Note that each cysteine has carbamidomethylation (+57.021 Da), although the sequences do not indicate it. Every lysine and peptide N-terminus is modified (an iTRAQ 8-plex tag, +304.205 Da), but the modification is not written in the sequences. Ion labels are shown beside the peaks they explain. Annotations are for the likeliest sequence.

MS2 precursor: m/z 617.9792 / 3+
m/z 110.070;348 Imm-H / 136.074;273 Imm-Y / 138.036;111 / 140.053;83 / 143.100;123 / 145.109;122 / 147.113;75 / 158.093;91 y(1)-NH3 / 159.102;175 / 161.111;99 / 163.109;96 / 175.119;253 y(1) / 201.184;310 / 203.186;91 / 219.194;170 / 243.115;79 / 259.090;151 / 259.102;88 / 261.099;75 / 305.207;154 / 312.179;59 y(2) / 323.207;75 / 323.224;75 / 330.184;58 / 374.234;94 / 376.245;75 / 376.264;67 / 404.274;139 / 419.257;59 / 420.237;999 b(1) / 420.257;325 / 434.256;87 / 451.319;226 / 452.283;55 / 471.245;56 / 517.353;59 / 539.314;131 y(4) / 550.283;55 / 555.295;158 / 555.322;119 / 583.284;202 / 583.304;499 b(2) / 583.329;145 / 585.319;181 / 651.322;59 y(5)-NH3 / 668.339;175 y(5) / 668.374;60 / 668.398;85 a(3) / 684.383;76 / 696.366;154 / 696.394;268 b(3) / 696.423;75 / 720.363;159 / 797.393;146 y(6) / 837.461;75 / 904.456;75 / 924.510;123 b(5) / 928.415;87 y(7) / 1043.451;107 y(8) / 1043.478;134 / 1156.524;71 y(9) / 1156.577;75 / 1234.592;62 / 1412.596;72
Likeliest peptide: DYIIDMEENLHR - confident
Modifications: only the fixed ones
Error: +1.0 ppm
Backbone bonds with an ion: 10 of 11
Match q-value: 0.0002
Source protein: Protein TIC 214 (ycf1, A0A1C7D2B7)
Position in protein: 1358-1369
Taxon: Arachis hypogaea
Precursor neutral mass: 1850.916 Da
Order not fixed by the main ion series: N9-L10

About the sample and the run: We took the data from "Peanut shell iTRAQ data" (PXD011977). In terms of species, the sample is from Arachis hypogaea. The sample: run type: fraction series; material: shell; extract: high-pH reversed-phase peptide fraction; itraq channels: mixed treatment conditions. The proteins were cleaved with trypsin. Measurements were performed with TripleTOF 5600 as the instrument.